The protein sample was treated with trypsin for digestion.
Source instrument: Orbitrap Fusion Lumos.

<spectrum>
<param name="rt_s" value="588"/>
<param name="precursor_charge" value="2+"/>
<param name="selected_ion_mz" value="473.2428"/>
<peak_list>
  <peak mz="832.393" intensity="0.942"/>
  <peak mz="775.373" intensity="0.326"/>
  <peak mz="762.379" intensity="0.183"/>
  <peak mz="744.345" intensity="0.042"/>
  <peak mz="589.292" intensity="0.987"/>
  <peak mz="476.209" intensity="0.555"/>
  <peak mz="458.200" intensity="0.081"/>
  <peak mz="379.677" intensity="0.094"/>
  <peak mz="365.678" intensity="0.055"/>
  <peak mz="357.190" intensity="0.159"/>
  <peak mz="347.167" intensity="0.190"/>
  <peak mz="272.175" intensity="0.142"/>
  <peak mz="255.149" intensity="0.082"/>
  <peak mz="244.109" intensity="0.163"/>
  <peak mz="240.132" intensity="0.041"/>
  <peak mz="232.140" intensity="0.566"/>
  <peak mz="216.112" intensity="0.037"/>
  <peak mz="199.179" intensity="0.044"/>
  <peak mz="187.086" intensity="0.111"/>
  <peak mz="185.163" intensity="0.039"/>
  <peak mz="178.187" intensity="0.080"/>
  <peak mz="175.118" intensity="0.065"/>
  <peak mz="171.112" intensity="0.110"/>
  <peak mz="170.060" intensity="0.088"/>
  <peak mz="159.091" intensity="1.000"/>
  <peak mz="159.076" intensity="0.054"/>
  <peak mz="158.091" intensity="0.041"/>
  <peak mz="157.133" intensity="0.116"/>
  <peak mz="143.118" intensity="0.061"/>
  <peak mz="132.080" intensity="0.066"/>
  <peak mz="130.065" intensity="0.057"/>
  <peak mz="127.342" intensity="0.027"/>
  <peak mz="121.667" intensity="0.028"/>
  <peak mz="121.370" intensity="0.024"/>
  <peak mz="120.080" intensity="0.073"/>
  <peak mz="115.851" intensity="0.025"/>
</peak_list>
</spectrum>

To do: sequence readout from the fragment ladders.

The precursor ion at m/z 473.2428 carries charge 2+, so its neutral mass is 944.471 Da.

y series, read from the C-terminus, beginning at water plus a proton (19.018):
y1 175.118: +156.100 = R
y2 232.140: +57.022 = G
y3 347.167: +115.027 = D
y4 476.209: +129.042 = E
y5 589.292: +113.083 = L/I
y6 775.373: +186.081 = W
y7 832.393: +57.020 = G
End of the y ladder to MH+: 113.09 = L/I

b series | from N-terminus | start H+ (1.007):
b2 171.112: +170.105 = a mass that would fit A + V, or G + L/I
b3 357.190: +186.078 = W

Record: peptide LGWLEDGR, matched; mass 944.472 Da, calculated. Telling L from I takes more than these masses.

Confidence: very strong
Peak labels: 143.118 (a2) | 158.091 (y1-NH3) | 159.091 (W immonium) | 171.112 (b2) | 175.118 (y1) | 216.112 (int GW-CO) | 232.140 (y2) | 244.109 (int GW) | 347.167 (y3) | 357.190 (b3) | 379.677 (y6-NH3++) | 458.200 (y4-H2O) | 476.209 (y4) | 589.292 (y5) | 775.373 (y6) | 832.393 (y7)